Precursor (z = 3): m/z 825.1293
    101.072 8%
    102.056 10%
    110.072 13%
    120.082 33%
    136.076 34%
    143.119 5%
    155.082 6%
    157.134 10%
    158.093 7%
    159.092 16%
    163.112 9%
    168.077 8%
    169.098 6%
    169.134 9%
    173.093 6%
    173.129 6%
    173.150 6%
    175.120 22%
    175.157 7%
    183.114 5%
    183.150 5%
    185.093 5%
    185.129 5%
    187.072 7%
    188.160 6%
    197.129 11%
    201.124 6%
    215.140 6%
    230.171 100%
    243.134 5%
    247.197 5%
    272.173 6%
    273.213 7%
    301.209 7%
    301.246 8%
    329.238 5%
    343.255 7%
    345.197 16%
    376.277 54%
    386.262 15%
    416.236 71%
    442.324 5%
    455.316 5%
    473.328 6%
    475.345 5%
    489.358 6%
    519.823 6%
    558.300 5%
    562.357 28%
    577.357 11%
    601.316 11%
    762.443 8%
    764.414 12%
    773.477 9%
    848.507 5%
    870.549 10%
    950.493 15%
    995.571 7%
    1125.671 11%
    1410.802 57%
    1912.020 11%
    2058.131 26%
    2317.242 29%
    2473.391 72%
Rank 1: (+229.16)-ADPK(+229.16)PASLGDIWSDWK(+229.16) (almost certain, 99%)
PTMs: a TMT 6/10/11-plex tag on the N-terminus, a TMT 6/10/11-plex tag on K4 and a TMT 6/10/11-plex tag on K16 | Precursor mass error: +1.6 ppm | Share of listed intensity explained: 54% | Cleavages seen: 10 of 15 | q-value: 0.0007 | Protein's organism: Cupriavidus necator | Neutral mass: 2472.366 Da
Matched peaks: 376.277 = y1 +K(+229.16), 562.357 = y2 +W, 764.414 = y4 +SD, 950.493 = y5 +W, 2058.131 = y14, 301.209 = b1 +(+229.16)-A, 416.236 = b2 +D, 870.549 = b4 +PK(+229.16), 519.823 = b6 2+ +PA, 1125.671 = b7 +S, 1410.802 = b10 +LGD, 762.443 = b11 2+ +I, 1912.020 = b14 +WSD, 273.213 = a1, 2473.391 = prec, 159.092 = immonium W, 230.171 = cleaved tag

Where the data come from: Organism(s): Cupriavidus necator H16. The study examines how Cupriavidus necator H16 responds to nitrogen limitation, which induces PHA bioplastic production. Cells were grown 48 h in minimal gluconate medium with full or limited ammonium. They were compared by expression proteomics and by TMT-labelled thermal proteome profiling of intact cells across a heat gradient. Conditions of this sample: strain: H16; material: cells. The protease used was trypsin. MS instrument: Q Exactive. Note that fragments of known charge are reported as if singly charged.